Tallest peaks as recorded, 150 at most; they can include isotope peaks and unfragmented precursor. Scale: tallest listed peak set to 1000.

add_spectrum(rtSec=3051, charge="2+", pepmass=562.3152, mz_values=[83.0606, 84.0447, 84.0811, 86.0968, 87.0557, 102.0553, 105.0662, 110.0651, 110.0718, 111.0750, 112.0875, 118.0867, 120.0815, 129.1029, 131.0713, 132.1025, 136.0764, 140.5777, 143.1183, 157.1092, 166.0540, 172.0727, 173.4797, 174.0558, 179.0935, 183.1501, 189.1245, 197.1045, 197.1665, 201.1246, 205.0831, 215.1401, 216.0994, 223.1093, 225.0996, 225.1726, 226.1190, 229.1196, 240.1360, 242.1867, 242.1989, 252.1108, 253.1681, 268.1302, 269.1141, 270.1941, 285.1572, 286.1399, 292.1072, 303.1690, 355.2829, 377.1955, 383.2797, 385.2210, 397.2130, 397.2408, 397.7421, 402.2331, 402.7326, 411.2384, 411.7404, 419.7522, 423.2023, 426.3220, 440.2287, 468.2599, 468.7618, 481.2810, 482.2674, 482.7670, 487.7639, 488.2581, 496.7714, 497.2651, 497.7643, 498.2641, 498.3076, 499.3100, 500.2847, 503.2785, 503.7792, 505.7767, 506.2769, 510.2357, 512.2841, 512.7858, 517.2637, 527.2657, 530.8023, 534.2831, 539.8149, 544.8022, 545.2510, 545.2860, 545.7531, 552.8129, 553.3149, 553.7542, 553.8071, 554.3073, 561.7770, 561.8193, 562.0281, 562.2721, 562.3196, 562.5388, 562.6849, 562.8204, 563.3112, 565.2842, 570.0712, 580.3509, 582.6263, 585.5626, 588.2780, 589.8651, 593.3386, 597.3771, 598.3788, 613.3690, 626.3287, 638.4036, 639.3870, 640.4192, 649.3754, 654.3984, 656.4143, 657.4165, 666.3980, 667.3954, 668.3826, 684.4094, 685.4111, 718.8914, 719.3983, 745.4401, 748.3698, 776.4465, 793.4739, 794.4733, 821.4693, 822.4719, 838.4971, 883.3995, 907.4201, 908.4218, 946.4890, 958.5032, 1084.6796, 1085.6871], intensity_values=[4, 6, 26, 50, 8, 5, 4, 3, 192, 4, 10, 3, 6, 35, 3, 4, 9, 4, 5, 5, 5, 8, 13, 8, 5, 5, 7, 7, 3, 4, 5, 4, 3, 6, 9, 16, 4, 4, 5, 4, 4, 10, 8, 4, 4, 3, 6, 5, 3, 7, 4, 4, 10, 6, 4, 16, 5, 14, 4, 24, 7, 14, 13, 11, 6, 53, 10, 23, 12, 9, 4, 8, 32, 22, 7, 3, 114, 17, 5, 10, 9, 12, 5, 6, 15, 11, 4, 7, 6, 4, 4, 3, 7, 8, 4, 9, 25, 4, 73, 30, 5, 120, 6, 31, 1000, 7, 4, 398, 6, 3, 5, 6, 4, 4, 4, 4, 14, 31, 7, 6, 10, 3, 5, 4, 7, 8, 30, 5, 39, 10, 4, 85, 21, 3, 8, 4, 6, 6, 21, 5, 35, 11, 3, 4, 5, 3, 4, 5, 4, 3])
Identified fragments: 132.1025 y1+ | 189.1245 y2+ | 303.1690 y3+ | 440.2287 y4+ | 527.2657 y5+ | 626.3287 y6+ | 270.1941 b2+ | 383.2797 b3+ | 498.3076 b4+ | 597.3771 b5+ | 684.4094 b6+ | 821.4693 b7+ | 411.2384 b7++ | 468.2599 b8++ | 496.7714 b9++ | 285.1572 y3-H2O+ | 286.1399 y3-NH3+ | 423.2023 y4-NH3+ | 510.2357 y5-NH3+ | 253.1681 b2-NH3+ | 481.2810 b4-NH3+ | 580.3509 b5-NH3+ | 666.3980 b6-H2O+ | 402.2331 b7-H2O++ | 487.7639 b9-H2O++ | 488.2581 b9-NH3++ | 242.1989 a2+ | 355.2829 a3+ | 656.4143 a6+ | 793.4739 a7+ | 553.3149 prec-H2O++ | 553.8071 prec-NH3++ | 562.3196 prec++ | 172.0727 int(NG) | 197.1045 int(SH-CO) | 201.1246 int(LD-CO) | 225.0996 int(SH) | 229.1196 int(LD) | 252.1108 int(HN) | 86.0968 Imm-L/I | 87.0557 Imm-N | 110.0718 Imm-H | 112.0875 Imm-R-NH3 | 111.0750 Imm-H 13C | 402.7326 b7-H2O++ 13C | 411.7404 b7++ 13C | 468.7618 b8++ 13C | 499.3100 b4+ 13C | 554.3073 prec-NH3++ 13C | 562.8204 prec++ 13C | 598.3788 b5+ 13C | 657.4165 a6+ 13C | 667.3954 b6-H2O+ 13C | 685.4111 b6+ 13C | 794.4733 a7+ 13C | 822.4719 b7+ 13C
Sequences that fit:
#1 RLLDVSHNGL, 99%
Modifications: none; Formula: C48H82N16O15; Theoretical neutral mass: 1122.6146 Da; From protein: Volume-regulated anion channel subunit LRRC8E (LRRC8E, Q6NSJ5); Protein positions: 679-688; Taxon: Homo sapiens; Residues the ladder does not order: R1-L2

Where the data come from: The sample under study is from Homo sapiens. The sample: run type: fraction series; strain: SK-N-MC expressing HLA-A*02:01; material: cells; health: Ewing sarcoma; treatment: interferon gamma; dose: 100 IU/mL; time: 24 h; extract: HLA class I peptides (bb7.2 immunoprecipitation); fraction: 9. There was no protease digestion in this experiment. Spectra from Orbitrap Fusion, fragmentation method HCD.